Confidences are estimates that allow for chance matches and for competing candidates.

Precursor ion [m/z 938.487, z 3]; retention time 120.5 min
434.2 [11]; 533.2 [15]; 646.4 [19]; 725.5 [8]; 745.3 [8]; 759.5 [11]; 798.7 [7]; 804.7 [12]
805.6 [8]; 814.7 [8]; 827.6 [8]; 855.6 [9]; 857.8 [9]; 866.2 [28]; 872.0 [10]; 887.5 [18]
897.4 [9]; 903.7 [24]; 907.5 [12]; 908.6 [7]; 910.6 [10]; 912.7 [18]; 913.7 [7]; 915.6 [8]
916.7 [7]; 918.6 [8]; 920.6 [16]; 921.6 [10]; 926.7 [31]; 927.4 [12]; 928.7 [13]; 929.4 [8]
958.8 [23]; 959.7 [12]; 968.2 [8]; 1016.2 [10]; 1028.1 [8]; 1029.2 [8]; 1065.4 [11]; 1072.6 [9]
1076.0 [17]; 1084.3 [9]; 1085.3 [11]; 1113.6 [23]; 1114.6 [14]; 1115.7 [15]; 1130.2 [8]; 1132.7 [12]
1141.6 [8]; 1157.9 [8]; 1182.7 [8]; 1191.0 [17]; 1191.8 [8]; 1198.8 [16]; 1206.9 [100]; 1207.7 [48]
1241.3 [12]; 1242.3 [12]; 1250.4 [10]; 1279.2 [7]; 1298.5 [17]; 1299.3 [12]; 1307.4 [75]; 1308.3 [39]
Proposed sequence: SIGGSPGEVIC[Propionamide]QVAKDENAQLIVTGTR, likely, 65% or something unlisted, unlikely, 35%
Neutral mass: 2812.439 Da
What each peak is: 434.2 y4; 533.2 y5; 646.4 y6; 759.5 y7; 887.5 y8; 1072.6 y10; 1065.4 y19^2; 1206.9 y22^2; 1250.4 y23^2; 1307.4 y25^2; 897.4 b10; 928.7 b18^2; 1028.1 b20^2; 1141.6 b22^2; 1241.3 b24^2 or y23-H2O^2

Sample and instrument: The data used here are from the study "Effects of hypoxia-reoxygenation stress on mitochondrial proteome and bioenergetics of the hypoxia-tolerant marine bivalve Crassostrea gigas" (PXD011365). Sample organism: Magallana gigas. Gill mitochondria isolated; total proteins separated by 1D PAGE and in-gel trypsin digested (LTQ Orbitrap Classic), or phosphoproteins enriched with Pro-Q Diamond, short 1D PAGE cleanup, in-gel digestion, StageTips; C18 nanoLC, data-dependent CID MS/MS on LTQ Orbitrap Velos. Sample conditions: material: gill mitochondria; extract: phosphoprotein-enriched mitochondrial proteins. The peptides come from proteins digested with trypsin. The experiment used CID for fragmentation. Fragment m/z values are accurate only to about 0.5.